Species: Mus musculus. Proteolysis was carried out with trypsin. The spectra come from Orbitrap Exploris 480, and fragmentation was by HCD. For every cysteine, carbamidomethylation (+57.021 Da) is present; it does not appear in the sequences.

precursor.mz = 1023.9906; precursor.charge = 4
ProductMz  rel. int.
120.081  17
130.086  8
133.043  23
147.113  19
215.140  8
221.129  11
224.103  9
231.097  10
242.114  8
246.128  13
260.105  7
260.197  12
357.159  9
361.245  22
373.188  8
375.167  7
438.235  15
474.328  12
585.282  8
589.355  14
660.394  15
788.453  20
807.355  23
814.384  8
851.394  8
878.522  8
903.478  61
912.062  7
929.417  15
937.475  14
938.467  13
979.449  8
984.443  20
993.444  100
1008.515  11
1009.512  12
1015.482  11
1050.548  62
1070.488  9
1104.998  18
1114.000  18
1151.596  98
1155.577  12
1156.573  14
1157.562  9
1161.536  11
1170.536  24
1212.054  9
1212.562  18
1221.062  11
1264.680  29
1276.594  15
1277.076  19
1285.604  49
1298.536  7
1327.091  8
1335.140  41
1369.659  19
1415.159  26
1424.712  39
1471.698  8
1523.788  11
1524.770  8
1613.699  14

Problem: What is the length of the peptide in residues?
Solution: A total of 36 residues.

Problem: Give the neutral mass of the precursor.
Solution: A neutral mass of 4091.933 Da follows from (m/z − 1.00728) × 4.

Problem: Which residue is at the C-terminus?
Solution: Residue: lysine (K).

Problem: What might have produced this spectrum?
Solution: EDGTWGTEHREPAFPFQPGSITEVCITFDQADLTIK - 99%

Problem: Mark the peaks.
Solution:
147.113,y1+
260.197,y2+
361.245,y3+
474.328,y4+
589.355,y5+
660.394,y6+
788.453,y7+
903.478,y8+
1050.548,y9+
1151.596,y10+
1264.680,y11+
1424.712,y12+
1523.788,y13+
1298.536,b11+
1613.699,b14+
807.355,b14++
929.417,b16++
993.444,b17++
1070.488,b19++
1114.000,b20++
1170.536,b21++
1221.062,b22++
814.384,b22+++
130.086,y1-NH3+
984.443,b17-H2O++
1104.998,b20-H2O++
1161.536,b21-H2O++
1212.054,b22-H2O++
1212.562,b22-NH3++
1276.594,b23-H2O++
1277.076,b23-NH3++
215.140,internal-IT
224.103,internal-PGS-H2O
231.097,internal-TE
242.114,internal-PGS
260.105,internal-VC
357.159,internal-CIT-H2O
373.188,internal-PFQ
375.167,internal-CIT
120.081,imm(F)
133.043,imm(C(cam))

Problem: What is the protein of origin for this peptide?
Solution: Galectin-1 (Lgals1, P16045), residues 65 to 100.

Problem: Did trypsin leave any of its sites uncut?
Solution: Missed after R10; count 1.